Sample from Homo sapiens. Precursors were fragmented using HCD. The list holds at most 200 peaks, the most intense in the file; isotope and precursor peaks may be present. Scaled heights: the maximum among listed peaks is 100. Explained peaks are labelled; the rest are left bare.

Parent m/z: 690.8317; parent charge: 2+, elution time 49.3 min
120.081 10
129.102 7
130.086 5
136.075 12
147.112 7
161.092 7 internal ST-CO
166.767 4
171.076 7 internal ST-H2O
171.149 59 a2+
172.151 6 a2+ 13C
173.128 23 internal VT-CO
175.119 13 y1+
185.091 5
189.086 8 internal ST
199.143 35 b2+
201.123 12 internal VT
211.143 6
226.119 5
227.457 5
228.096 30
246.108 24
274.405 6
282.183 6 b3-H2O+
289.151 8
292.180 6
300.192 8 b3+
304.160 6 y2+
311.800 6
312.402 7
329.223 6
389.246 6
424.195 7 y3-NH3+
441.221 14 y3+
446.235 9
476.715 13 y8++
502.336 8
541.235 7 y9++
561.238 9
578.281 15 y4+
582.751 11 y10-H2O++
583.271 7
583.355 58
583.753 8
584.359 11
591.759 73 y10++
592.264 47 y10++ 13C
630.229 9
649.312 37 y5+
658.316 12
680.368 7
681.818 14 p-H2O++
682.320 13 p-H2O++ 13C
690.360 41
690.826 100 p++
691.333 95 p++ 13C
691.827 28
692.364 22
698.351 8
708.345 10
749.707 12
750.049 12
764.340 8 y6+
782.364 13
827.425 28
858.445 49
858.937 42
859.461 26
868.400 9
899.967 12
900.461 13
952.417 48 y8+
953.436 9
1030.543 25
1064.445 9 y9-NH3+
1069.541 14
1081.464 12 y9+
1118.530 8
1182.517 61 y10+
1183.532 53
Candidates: {"VVTESTDAHHER": 0.99}
Mods: none | Molecular formula: C56H89N19O22 | Bond coverage: 9 of 11 | From protein: ER membrane protein complex subunit 1 (EMC1, Q8N766) | Protein's organism: Homo sapiens | Order not shown by the fragments: S5-T6